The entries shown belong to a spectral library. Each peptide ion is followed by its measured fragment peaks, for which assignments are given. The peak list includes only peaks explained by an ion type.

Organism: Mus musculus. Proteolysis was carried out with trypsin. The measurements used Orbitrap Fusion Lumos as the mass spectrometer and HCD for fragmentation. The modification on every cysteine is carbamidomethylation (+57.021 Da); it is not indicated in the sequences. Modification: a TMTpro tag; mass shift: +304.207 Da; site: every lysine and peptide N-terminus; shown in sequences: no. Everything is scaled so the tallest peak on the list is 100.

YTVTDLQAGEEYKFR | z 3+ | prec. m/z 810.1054
101.071(14) <imm. Q>
136.075(17) <imm. Y>
175.119(40) <y1>
305.214(36) <whole tag>
440.283(21) <a1>
468.279(51) <b1>
569.326(47) <b2>
668.394(41) <b3>
772.924(56) <y10++>
880.960(16) <y12++>
884.470(100) <b5>
917.553(16) <y4>
981.025(18) <y14++>
997.556(29) <b6>
1046.599(21) <y5>
1125.611(20) <b7>
1175.644(15) <y6>
1232.660(42) <y7>
1303.699(52) <y8>
1414.732(23) <y9-NH3>
1431.758(41) <y9>
1659.866(13) <y11>
1760.914(23) <y12>
1961.052(13) <y14>
Confidence in the match: almost certain

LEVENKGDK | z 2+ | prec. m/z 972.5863
305.215(79) <whole tag>
390.303(33) <a1>
418.299(60) <b1>
451.320(100) <y1>
519.346(12) <a2>
547.341(64) <b2>
618.418(10) <a3>
623.369(35) <y3>
646.412(29) <b3>
747.430(15) <b8++>
775.454(38) <b4>
889.499(15) <b5>
963.579(12) <precursor-H2O++>
964.068(10) <precursor-NH3++>
1055.678(28) <y4>
1169.709(27) <y5>
1298.759(12) <y6>
1321.796(24) <b6>
1397.828(15) <y7>
1493.830(31) <b8>
1526.866(17) <y8>
Confidence in the match: almost certain